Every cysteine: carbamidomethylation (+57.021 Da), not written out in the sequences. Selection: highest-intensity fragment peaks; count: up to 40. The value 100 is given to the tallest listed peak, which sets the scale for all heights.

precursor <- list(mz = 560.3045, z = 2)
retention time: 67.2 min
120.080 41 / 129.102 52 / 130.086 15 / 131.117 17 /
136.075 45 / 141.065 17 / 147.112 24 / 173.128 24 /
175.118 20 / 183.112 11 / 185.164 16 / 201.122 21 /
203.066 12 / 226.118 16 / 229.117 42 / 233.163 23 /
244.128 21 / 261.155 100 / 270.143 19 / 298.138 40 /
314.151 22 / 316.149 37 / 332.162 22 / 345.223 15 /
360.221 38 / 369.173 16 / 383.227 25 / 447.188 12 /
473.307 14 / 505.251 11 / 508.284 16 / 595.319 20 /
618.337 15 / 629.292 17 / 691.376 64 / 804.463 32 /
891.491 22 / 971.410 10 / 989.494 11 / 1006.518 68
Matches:
  LN[+0.9840]SLMSLVNK [confident, 99%]
Elemental formula: C48H86N12O16S
Matched intensity: 65%
Bonds covered: 8 of 9
Taxon: Mus musculus
Precursor neutral mass: 1118.594 Da
Annotated peaks: {"129.102": "y1-H2O", "130.086": "y1-NH3", "147.112": "y1", "201.122": "a2", "203.066": "int. N[+0.9840]S", "229.117": "b2", "244.128": "y2-NH3", "261.155": "y2", "298.138": "b3-H2O", "314.151": "int. SLM-H2O", "316.149": "b3", "332.162": "int. SLM", "360.221": "y3", "447.188": "int. N[+0.9840]SLM", "473.307": "y4", "629.292": "b6-H2O", "691.376": "y6", "804.463": "y7", "891.491": "y8", "989.494": "y9-NH3", "1006.518": "y9"}

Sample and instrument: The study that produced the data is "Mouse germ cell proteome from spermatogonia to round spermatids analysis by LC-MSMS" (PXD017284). Sample organism: Mus musculus. Sample details: material: male germ cells; fraction: fraction 4. Digestion enzyme: trypsin. Which instrument and fragmentation? Q Exactive HF and HCD.